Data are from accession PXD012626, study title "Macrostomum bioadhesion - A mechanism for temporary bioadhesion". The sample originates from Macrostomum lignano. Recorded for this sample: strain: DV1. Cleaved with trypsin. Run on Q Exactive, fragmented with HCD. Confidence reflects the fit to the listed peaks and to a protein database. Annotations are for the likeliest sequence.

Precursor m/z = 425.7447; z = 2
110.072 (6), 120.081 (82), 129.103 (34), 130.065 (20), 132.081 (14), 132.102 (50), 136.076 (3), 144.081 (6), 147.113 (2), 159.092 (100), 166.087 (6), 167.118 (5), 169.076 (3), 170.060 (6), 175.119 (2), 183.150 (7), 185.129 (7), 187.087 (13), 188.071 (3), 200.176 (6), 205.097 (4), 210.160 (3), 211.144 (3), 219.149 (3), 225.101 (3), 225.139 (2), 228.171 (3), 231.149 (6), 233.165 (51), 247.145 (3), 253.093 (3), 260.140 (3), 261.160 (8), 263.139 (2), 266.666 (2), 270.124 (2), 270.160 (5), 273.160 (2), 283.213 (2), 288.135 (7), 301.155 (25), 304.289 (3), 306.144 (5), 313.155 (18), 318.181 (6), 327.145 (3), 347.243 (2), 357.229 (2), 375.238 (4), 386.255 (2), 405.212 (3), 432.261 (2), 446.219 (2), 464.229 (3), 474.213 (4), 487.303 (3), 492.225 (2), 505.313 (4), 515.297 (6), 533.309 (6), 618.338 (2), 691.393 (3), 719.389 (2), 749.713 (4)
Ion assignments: 132.10 (y1); 318.18 (y2); 228.17 (b2); 375.24 (b3); 432.26 (b4); 533.31 (b5); 719.39 (b6); 210.16 (b2-H2O); 211.14 (b2-NH3); 357.23 (b3-H2O); 515.30 (b5-H2O); 200.18 (a2); 347.24 (a3); 505.31 (a5); 691.39 (a6); 205.10 (internal FG); 219.15 (internal VF-CO); 247.15 (internal VF); 260.14 (internal TW-CO); 270.12 (internal TW-H2O); 288.14 (internal TW); 306.14 (internal FGT); 405.21 (internal VFGT); 492.23 (internal FGTW); 120.08 (immonium F); 159.09 (immonium W)
Match: KVFGTWL
Reliability: fairly confident
Calculated monoisotopic mass: 849.4749 Da
Matched intensity: 52%
Bond coverage: 5 of 6
Residues the ladder does not order: K1-V2